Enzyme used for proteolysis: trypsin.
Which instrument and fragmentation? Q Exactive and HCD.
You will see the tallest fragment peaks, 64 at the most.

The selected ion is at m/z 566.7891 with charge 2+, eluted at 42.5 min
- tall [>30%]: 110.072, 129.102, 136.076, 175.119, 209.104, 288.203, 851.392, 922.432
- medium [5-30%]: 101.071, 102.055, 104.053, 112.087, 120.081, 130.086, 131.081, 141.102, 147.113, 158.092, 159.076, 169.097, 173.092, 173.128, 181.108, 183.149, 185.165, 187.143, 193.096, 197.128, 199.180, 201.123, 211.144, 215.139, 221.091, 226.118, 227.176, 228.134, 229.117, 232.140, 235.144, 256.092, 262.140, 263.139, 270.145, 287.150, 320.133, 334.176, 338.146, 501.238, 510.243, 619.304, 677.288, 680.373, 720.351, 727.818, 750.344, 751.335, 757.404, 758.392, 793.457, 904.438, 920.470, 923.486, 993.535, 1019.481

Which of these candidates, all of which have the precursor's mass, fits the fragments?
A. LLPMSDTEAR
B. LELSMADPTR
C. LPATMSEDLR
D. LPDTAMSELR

C, peptide LPATMSEDLR. The b and y ions that match come to 4 for A, 3 for B, 9 for C and 6 for D.

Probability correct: 99%
Peak labels: immonium E (102.055), immonium M (104.053), immonium R-NH3 (112.087), y(1)-NH3 (158.092), y(1) (175.119), a(2) (183.149), b(2) (211.144), internal PAT (270.145), y(2) (288.203), y(9)-H2O++ (501.238), y(9)++ (510.243), y(5) (619.304), y(6) (750.344), y(7) (851.392), y(8) (922.432), y(9) (1019.481)